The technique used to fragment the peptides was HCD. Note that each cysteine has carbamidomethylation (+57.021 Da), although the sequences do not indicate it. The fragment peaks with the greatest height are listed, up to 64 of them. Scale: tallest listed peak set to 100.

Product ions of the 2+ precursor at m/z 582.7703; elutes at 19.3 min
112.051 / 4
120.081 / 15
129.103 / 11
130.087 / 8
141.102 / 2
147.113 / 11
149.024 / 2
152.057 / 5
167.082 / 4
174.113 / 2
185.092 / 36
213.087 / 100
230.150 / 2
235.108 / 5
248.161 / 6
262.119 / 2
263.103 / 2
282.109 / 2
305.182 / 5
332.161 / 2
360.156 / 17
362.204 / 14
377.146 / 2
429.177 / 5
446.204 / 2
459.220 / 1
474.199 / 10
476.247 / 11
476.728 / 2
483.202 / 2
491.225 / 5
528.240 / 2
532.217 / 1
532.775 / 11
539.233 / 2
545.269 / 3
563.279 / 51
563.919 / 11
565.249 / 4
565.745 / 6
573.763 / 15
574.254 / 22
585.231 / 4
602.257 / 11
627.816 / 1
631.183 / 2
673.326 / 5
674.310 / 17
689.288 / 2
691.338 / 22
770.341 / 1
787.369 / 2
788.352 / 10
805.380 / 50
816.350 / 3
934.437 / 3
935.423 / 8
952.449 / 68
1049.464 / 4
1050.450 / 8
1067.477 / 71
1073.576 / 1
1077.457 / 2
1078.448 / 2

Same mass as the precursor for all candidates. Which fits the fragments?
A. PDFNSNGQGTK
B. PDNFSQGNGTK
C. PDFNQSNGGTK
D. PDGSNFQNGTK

C - PDFNQSNGGTK. Count the b and y ions that match: 11 for A, 11 for B, 16 for C and 7 for D.

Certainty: 99%
Annotated peaks:
mz,ion
120.081,F immonium
129.103,y1-H2O
130.087,y1-NH3
147.113,y1
185.092,a2
213.087,b2
230.150,y2-H2O
235.108,internal DF-CO
248.161,y2
262.119,internal FN
263.103,internal DF
305.182,y3
332.161,a3
360.156,b3
362.204,y4
377.146,internal DFN
446.204,a4
459.220,y5-NH3
474.199,b4
476.247,y5
476.728,y9++
545.269,y6-H2O
563.279,y6
573.763,precursor-H2O++
574.254,precursor-NH3++
585.231,b5-NH3
602.257,b5
673.326,y7-H2O
674.310,y7-NH3
689.288,b6
691.338,y7
787.369,y8-H2O
788.352,y8-NH3
805.380,y8
934.437,y9-H2O
935.423,y9-NH3
952.449,y9
1049.464,y10-H2O
1050.450,y10-NH3
1067.477,y10